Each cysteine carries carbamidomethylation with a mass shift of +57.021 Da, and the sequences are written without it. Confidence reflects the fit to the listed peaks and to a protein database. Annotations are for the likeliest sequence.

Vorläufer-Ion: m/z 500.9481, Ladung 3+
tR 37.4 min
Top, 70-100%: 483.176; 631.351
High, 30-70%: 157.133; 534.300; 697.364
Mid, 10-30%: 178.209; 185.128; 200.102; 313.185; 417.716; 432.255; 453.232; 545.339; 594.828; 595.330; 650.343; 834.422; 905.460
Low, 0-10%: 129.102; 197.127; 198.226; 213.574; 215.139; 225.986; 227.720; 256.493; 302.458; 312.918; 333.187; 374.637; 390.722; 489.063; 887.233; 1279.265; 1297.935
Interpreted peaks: 534.300 [y4]; 697.364 [y5]; 834.422 [y6]; 417.716 [y6++]; 905.460 [y7]; 453.232 [y7++]; 594.828 [y10++]; 185.128 [b2]; 313.185 [b3]; 650.343 [y11-NH3++]; 157.133 [a2]; 197.127 [PV internal]; 200.102 [QA internal]; 595.330 [y10++ M+1]
Ranked matches:
1. ALQALVAHYPVYR (firm)
Calculated mass: 1499.8249 Da
Matched intensity: 49%
Bond coverage: 6 of 12
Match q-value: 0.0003
Precursor neutral mass: 1499.822 Da
Order taken from the database: A1-L2, A4-V6, P10-R13

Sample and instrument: Peptides were produced with trypsin as the protease. Recorded with HCD fragmentation (instrument: Orbitrap Fusion Lumos).